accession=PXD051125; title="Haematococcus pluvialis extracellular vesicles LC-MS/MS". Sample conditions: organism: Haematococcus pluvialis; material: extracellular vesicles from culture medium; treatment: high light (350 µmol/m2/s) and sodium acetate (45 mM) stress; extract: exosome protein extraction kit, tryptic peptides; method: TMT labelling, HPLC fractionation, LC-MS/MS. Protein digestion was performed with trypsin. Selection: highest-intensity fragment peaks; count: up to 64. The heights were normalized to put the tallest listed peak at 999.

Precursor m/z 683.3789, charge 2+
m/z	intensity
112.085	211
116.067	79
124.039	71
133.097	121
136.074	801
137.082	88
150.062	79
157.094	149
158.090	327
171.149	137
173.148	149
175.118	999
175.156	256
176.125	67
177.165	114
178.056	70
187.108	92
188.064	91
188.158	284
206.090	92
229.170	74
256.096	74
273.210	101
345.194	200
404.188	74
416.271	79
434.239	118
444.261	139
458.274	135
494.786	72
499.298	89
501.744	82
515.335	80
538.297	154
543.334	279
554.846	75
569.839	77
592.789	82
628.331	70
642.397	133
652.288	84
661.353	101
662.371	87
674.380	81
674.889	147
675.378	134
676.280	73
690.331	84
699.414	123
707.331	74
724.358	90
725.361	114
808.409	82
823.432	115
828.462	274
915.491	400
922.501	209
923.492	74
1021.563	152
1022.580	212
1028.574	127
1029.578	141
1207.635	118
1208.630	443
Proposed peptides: {"[TMT6plex]-DVVVGESLYR": "99%"}
Mods: a TMT 6/10/11-plex tag on the N-terminus; Intensity explained: 55%; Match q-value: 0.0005; Observed mass: 1364.743 Da; Order not fixed by the main ion series: none
Fragment matches: 112.085 (imm. R-NH3), 136.074 (imm. Y), 157.094 (internal VG), 158.090 (y1-NH3), 175.118 (y1), 345.194 (b1), 416.271 (a2), 434.239 (y3-NH3), 444.261 (b2), 515.335 (a3), 538.297 (y4), 543.334 (b3), 642.397 (b4), 674.380 (precursor-H2O 2+), 699.414 (b5), 707.331 (y6-NH3), 724.358 (y6), 823.432 (y7), 828.462 (b6), 915.491 (b7), 922.501 (y8), 1021.563 (y9), 1028.574 (b8), 1029.578 (b8 13C)